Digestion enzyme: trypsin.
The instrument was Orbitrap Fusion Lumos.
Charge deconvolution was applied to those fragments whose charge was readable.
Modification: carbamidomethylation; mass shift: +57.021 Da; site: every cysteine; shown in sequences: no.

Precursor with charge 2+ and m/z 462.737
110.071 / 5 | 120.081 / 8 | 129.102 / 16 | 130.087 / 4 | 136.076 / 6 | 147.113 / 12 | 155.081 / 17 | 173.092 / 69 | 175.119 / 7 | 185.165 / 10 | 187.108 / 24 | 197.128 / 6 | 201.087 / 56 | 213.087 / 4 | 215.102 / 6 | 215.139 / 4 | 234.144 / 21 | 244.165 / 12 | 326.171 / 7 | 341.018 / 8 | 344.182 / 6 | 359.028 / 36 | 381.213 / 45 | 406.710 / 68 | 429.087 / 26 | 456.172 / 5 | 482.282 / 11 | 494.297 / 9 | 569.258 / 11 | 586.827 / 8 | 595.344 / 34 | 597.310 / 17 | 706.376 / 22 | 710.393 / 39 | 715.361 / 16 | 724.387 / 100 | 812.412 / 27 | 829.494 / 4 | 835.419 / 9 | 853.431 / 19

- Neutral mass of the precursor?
  The expression (m/z − 1.00728) × 2 evaluates to 923.459 Da.

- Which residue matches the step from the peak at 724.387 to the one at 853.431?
  They sit 129.044 apart, and that matches glutamate (E) (residue mass 129.043).

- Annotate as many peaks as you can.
  m/z 147.11: y1
m/z 234.14: y2
m/z 381.21: y3
m/z 494.30: y4
m/z 595.34: y5
m/z 724.39: y6
m/z 853.43: y7
m/z 201.09: b2
m/z 129.10: y1-H2O
m/z 130.09: y1-NH3
m/z 706.38: y6-H2O
m/z 835.42: y7-H2O
m/z 173.09: a2
m/z 197.13: internal TI-H2O
m/z 215.14: internal TI
m/z 326.17: internal ETI-H2O
m/z 344.18: internal ETI
m/z 120.08: imm. F

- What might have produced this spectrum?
  AEETIFSK
Conf.: very high

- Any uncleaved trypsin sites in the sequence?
  No, none.

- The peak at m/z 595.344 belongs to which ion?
  For m/z 595.344, the assignment is y5: the last 5 residues (TIFSK), charge 1+.

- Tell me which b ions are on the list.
  b2.

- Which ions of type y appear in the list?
  y1, y2, y3, y4, y5, y6 and y7.